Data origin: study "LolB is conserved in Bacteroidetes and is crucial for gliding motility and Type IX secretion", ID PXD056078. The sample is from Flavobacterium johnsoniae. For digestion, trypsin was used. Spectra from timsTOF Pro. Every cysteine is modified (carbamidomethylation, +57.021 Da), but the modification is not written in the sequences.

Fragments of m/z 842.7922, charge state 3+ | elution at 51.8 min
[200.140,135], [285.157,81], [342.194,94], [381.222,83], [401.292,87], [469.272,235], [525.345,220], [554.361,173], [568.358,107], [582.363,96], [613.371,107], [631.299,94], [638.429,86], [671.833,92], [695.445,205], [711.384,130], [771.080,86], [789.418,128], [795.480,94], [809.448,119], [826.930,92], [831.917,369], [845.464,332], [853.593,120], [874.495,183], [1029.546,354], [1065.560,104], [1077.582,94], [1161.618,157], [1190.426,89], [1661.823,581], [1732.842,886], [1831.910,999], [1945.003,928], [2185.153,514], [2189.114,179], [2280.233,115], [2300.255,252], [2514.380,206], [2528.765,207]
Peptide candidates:
#1 NIIGALLVAPADVDSPEHTPDIIR 0.90
Mods: none
Monoisotopic mass: 2525.3490 Da
Share of listed intensity explained: 51%
Bonds covered: 8 of 23
Protein match: Alpha/beta hydrolase (SAMN05444388_10664, A0A1M7C8F2)
Location: 84-107
Observed mass: 2525.355 Da
Fragment ions:
200.140  a2+
401.292  y3+
469.272  b5+
582.363  b6+
613.371  y5+
695.445  b7+
1029.546  y19++
1077.582  y9+
1661.823  y15+
1732.842  y16+
1831.910  y17+
1945.003  y18+